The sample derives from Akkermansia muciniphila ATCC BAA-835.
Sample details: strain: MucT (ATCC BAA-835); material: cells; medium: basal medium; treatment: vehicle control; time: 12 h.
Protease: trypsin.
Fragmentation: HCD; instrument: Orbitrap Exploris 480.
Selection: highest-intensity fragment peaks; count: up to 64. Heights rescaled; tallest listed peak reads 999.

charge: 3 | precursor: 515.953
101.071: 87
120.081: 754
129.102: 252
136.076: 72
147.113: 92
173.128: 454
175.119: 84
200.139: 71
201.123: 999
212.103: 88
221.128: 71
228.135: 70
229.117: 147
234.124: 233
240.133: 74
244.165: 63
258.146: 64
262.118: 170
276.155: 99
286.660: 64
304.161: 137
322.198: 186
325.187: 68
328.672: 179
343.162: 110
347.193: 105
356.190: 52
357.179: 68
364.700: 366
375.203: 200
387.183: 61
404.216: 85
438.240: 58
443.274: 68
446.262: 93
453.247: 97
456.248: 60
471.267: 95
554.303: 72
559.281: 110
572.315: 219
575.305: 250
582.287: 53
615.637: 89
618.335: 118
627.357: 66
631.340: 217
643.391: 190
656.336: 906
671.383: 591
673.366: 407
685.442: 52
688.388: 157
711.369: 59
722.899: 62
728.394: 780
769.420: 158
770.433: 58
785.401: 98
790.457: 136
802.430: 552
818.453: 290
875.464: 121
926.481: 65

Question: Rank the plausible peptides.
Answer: TVNRTVFPNLQEK - almost certain, 99%

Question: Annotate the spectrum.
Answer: b2+ (201.123), y6+ (728.394), immonium F (120.081), b6+ (671.383), a2+ (173.128), y11++ (673.366), y6++ (364.700), b7+ (818.453), y1-H2O+ (129.102), b5+ (572.315), y5+ (631.340), a6+ (643.391), a7+ (790.457), y7+ (875.464), y2+ (276.155), int(PNLQ) (453.247), b4+ (471.267), y1+ (147.113), int(PN) (212.103), immonium Q (101.071), y3+ (404.216), b5-H2O+ (554.303), int(NL-CO) (200.139), int(NL) (228.135), int(PNL) (325.187), a4+ (443.274), y2-H2O+ (258.146), b5++ (286.660), y12++ (722.899), y3-NH3+ (387.183), y6-NH3+ (711.369), int(PNLQE) (582.287), y6-NH3++ (356.190)
Probably co-isolated: DINIEVAEK, charge 2, m/z 515.77; its peaks: b2+ (229.117), b3+ (343.162), y3+ (347.193), y4+ (446.262), b4+ (456.248), y5+ (575.305), y6+ (688.388), y7+ (802.430)